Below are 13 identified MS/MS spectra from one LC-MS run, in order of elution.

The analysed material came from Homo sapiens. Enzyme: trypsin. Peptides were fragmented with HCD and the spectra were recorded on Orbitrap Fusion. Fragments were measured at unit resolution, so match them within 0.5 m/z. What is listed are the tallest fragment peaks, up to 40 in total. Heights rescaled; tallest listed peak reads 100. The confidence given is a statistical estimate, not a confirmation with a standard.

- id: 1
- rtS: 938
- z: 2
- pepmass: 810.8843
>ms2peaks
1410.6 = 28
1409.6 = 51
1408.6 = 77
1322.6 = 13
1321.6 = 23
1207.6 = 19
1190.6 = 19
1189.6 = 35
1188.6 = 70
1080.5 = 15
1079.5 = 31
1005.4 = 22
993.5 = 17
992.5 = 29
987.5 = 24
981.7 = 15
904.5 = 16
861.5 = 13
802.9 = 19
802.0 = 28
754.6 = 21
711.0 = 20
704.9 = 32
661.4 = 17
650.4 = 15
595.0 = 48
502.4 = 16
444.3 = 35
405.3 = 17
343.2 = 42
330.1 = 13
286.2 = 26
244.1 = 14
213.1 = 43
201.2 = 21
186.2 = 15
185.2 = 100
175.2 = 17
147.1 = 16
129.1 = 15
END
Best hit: LSCEPVMEEKAQEK (0.90)
Peak annotations: 129.1 (y1-H2O), 147.1 (y1), 201.2 (b2), 286.2 (b3-H2O), 405.3 (a4), 502.4 (a5), 595.0 (y10^2), 650.4 (y11-H2O^2), 711.0 (y12^2), 754.6 (y13^2), 802.0 (precursor-H2O^2), 861.5 (y7), 992.5 (y8), 993.5 (y8 isotope), 1188.6 (y10), 1189.6 (y10 isotope)

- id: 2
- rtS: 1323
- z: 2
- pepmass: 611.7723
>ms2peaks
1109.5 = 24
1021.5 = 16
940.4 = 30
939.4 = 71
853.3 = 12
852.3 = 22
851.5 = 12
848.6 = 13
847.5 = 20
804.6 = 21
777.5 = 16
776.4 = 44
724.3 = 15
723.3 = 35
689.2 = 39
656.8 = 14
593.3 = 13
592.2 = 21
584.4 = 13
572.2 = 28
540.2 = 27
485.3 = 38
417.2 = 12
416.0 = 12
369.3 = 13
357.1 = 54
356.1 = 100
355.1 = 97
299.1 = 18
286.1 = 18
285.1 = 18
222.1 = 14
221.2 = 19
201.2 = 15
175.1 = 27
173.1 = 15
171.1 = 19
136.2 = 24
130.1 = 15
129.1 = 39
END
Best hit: LGLSESDENCR (0.90)
Peak annotations: 171.1 (b2), 175.1 (y1), 723.3 (y6), 724.3 (y6 isotope), 852.3 (y7), 853.3 (y7 isotope), 939.4 (y8), 940.4 (y8 isotope), 1109.5 (y10)

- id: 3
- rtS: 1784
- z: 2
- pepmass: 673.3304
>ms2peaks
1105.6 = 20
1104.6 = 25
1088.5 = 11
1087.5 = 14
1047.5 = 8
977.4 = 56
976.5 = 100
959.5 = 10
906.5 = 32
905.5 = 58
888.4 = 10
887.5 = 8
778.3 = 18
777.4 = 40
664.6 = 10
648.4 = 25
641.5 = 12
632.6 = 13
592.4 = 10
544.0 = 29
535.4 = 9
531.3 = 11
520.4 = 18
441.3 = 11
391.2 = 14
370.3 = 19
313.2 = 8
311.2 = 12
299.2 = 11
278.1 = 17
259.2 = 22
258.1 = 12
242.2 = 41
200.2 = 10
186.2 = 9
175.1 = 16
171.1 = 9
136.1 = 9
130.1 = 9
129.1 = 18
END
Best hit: AGLQAQEQELCR (0.90)
Peak annotations: 129.1 (b2), 175.1 (y1), 242.2 (b3), 278.1 (y2), 370.3 (b4), 391.2 (y3), 441.3 (b5), 520.4 (y4), 544.0 (y9-H2O^2), 648.4 (y5), 664.6 (precursor-H2O^2), 777.4 (y6), 778.3 (y6 isotope), 887.5 (y7-H2O), 888.4 (y7-NH3), 905.5 (y7), 906.5 (y7 isotope), 959.5 (y8-NH3), 976.5 (y8), 977.4 (y8 isotope), 1087.5 (y9-NH3), 1088.5 (y9-NH3 isotope), 1104.6 (y9), 1105.6 (y9 isotope)

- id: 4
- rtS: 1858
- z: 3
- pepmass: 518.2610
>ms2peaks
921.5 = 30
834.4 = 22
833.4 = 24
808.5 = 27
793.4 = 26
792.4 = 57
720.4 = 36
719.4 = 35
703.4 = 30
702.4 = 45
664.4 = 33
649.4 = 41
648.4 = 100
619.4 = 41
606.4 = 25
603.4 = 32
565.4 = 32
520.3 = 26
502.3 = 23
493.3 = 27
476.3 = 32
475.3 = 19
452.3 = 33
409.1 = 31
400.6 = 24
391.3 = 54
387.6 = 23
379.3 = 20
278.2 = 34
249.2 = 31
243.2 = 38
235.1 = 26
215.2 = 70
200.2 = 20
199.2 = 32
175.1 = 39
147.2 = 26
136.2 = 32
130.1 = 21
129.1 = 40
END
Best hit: QHLNLNNAEQLCR (0.90)
Peak annotations: 175.1 (y1), 249.2 (b2-NH3), 278.2 (y2), 379.3 (b3), 391.3 (y3), 475.3 (b4-H2O), 493.3 (b4), 502.3 (y4-NH3), 606.4 (b5), 648.4 (y5), 649.4 (y5 isotope), 719.4 (y6), 720.4 (b6), 833.4 (y7)

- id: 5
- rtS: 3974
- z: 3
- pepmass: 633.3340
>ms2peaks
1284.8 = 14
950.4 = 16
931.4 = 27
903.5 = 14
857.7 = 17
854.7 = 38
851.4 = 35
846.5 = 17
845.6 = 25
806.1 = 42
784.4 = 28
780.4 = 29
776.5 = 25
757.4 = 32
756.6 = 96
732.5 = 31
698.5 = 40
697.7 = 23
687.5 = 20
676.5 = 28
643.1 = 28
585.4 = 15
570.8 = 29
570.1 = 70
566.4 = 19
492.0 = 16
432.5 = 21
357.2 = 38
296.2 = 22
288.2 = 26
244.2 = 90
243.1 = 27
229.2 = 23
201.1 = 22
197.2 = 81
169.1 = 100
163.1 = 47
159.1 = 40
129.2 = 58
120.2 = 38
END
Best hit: SCPVVQSSQHLFLDLPK (0.90)
Peak annotations: 120.2 (Imm-F), 129.2 (y1-H2O), 163.1 (a2), 244.2 (y2), 288.2 (b3), 357.2 (y3), 492.0 (y8^2), 570.1 (y15^3), 585.4 (y5), 643.1 (y11^2), 732.5 (y6), 756.6 (y13^2), 806.1 (y14^2), 845.6 (y7), 846.5 (y7 isotope), 854.7 (y15^2), 1284.8 (y11)

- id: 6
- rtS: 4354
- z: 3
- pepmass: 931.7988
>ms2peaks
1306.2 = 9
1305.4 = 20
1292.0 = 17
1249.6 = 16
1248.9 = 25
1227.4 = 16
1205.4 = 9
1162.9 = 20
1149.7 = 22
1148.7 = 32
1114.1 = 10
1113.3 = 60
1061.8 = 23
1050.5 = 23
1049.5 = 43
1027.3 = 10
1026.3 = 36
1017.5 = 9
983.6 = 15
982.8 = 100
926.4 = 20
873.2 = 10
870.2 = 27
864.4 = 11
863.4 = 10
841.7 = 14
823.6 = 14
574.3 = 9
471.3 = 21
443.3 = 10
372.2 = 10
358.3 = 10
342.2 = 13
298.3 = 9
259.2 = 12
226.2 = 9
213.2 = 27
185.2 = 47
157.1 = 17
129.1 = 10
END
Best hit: ALLSLNKRPDYNEMVGECWLQSAR (0.90)
Peak annotations: 157.1 (y1-H2O or a2), 185.2 (b2), 298.3 (b3), 443.3 (y4-H2O), 574.3 (y5), 823.6 (b14^2), 863.4 (y7), 873.2 (b15^2), 1017.5 (b18^2), 1049.5 (y9), 1050.5 (y9 isotope), 1148.7 (y10 or y19^2), 1205.4 (y20^2), 1248.9 (y21^2), 1305.4 (y22^2)

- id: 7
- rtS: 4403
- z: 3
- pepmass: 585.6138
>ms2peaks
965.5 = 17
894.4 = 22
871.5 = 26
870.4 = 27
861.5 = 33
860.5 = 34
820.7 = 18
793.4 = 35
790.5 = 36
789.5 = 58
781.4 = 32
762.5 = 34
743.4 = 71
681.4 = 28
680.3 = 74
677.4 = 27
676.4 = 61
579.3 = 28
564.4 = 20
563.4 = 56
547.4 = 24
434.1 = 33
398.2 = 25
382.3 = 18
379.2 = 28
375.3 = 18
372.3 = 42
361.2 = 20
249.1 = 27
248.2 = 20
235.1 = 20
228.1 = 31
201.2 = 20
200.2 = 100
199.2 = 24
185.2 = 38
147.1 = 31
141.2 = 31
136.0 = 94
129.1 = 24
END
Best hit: NLFEDQNTLTSICEK (0.90)
Peak annotations: 129.1 (y1-H2O), 147.1 (y1), 200.2 (a2), 228.1 (b2), 361.2 (y3-H2O), 375.3 (b3), 379.2 (y3), 579.3 (y5), 680.3 (y6), 681.4 (y6 isotope), 793.4 (y7), 820.7 (y14^2), 894.4 (y8)

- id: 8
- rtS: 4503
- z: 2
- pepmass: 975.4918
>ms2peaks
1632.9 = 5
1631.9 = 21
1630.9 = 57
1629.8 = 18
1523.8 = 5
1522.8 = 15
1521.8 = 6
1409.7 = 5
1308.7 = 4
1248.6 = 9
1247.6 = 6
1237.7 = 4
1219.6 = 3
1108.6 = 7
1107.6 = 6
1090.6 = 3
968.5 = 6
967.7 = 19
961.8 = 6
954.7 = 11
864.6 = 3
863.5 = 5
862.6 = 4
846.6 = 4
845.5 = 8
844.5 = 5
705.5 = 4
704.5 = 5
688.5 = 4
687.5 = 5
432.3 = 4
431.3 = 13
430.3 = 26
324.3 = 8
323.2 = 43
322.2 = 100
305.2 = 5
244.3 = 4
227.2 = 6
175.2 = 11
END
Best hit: SRADLTAEMISAPLGDFR (0.90)
Peak annotations: 175.2 (y1), 227.2 (b2-NH3), 244.3 (b2), 305.2 (y2-NH3), 322.2 (y2), 430.3 (b4), 704.5 (y6), 862.6 (y8)

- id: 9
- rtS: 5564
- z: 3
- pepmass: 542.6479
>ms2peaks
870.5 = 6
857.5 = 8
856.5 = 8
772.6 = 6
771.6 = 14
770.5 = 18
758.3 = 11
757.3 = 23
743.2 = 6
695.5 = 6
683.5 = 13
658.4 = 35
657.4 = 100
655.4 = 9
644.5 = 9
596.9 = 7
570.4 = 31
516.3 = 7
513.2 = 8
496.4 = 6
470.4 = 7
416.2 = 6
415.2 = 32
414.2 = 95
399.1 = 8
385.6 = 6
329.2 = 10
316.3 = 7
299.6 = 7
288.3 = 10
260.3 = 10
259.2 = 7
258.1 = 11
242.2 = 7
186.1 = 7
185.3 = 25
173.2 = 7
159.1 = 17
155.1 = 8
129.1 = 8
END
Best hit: VLQEALCVISGVPGLK (0.90)
Peak annotations: 129.1 (y1-H2O), 159.1 (y3^2), 242.2 (y2-H2O), 260.3 (y2), 329.2 (y7^2), 414.2 (y4), 415.2 (y4 isotope), 496.4 (y5-NH3), 513.2 (y5 or a5), 570.4 (y6), 655.4 (b13^2), 657.4 (y7), 658.4 (y7 isotope), 757.3 (b7), 758.3 (b7 isotope), 770.5 (y8), 856.5 (b8)

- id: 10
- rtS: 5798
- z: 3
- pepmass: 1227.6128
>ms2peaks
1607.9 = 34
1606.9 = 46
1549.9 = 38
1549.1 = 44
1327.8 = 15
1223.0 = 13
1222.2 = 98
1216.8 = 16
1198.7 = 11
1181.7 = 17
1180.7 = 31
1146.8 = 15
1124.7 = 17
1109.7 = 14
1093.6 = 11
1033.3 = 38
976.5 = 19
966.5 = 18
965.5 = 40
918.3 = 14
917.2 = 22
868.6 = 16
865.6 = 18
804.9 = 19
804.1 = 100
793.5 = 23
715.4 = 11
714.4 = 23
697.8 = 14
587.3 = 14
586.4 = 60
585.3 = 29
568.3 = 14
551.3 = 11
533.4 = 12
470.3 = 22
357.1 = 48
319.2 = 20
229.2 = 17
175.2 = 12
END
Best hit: NNQLDPTSKEDFLNICIEPDTISKGDFITIGSR (0.90)
Peak annotations: 175.2 (y1), 229.2 (b2), 319.2 (y3), 357.1 (b3), 470.3 (b4), 533.4 (y5), 568.3 (b5-NH3), 585.3 (b5), 793.5 (y7), 804.1 (y15^2), 865.6 (b15^2), 868.6 (y16^2), 917.2 (b16^2), 965.5 (y9), 966.5 (y9 isotope), 976.5 (y18^2), 1033.3 (y19^2), 1093.6 (y10), 1146.8 (y21^2), 1180.7 (y11), 1181.7 (y11 isotope), 1549.1 (y28^2), 1606.9 (y15), 1607.9 (y15 isotope)

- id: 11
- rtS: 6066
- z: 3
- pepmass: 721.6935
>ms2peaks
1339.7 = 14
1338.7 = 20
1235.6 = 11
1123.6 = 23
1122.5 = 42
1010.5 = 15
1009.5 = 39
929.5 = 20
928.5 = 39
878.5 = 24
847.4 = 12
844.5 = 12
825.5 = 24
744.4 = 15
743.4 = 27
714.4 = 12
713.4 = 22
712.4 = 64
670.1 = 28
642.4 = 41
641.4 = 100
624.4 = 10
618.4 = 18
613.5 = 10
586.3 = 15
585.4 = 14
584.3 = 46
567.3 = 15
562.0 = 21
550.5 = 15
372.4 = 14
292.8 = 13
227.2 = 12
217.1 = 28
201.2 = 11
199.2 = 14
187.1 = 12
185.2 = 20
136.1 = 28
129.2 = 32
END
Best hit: DAGSPHALEMLLCLAGPASGPR (0.90)
Peak annotations: 187.1 (b2), 292.8 (y6^2), 562.0 (b11^2), 567.3 (y6-NH3), 584.3 (y6), 585.4 (y6 isotope), 618.4 (b12^2), 624.4 (y7-NH3), 641.4 (y7), 642.4 (y7 isotope), 670.1 (b13^2), 712.4 (y8), 713.4 (y8 isotope), 825.5 (y9), 878.5 (b9), 928.5 (y10), 929.5 (y10 isotope), 1009.5 (b10), 1010.5 (b10 isotope), 1122.5 (b11), 1123.6 (b11 isotope), 1235.6 (b12), 1338.7 (b13), 1339.7 (b13 isotope)

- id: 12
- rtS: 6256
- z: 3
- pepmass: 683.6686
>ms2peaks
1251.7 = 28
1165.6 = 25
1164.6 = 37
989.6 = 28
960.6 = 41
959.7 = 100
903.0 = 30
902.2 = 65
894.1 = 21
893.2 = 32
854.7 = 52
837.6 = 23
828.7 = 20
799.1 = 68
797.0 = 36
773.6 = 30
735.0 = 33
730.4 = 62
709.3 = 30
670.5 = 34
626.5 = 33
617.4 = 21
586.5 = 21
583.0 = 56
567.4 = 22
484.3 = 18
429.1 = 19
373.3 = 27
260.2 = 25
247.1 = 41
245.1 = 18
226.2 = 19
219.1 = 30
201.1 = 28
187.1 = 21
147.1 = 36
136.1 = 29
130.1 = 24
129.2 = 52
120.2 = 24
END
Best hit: MDEQEDLAKDMLEQLLK (0.99)
Peak annotations: 129.2 (y1-H2O), 147.1 (y1), 187.1 (y3^2), 219.1 (a2), 247.1 (b2), 260.2 (y2), 373.3 (y3), 484.3 (y4-NH3), 709.3 (y12^2), 773.6 (y13^2), 828.7 (y14-H2O^2), 837.6 (y14^2), 902.2 (y15^2), 959.7 (y16^2), 989.6 (y8)

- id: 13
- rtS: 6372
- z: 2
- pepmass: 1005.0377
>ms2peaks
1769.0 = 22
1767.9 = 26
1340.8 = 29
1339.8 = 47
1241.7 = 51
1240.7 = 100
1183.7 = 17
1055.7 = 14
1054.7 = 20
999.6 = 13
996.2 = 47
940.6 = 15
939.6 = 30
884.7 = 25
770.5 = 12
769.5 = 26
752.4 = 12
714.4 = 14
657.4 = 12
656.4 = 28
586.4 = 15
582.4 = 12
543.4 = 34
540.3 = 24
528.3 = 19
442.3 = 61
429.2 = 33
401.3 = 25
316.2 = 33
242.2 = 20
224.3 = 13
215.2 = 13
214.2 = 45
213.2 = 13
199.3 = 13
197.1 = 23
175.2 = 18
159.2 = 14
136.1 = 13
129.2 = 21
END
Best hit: QLPDCIVGEDGLILTPLGR (0.90)
Peak annotations: 175.2 (y1), 214.2 (a2), 224.3 (b2-H2O), 242.2 (b2), 442.3 (y4), 528.3 (y10^2), 540.3 (b5-NH3), 543.4 (y5), 656.4 (y6), 657.4 (y6 isotope), 752.4 (b7-NH3), 769.5 (y7 or b7), 884.7 (y17^2), 939.6 (y9), 940.6 (y9 isotope), 996.2 (precursor-H2O^2), 1054.7 (y10), 1055.7 (y10 isotope), 1183.7 (y11), 1240.7 (y12), 1241.7 (y12 isotope), 1339.8 (y13), 1340.8 (y13 isotope), 1767.9 (y17), 1769.0 (y17 isotope)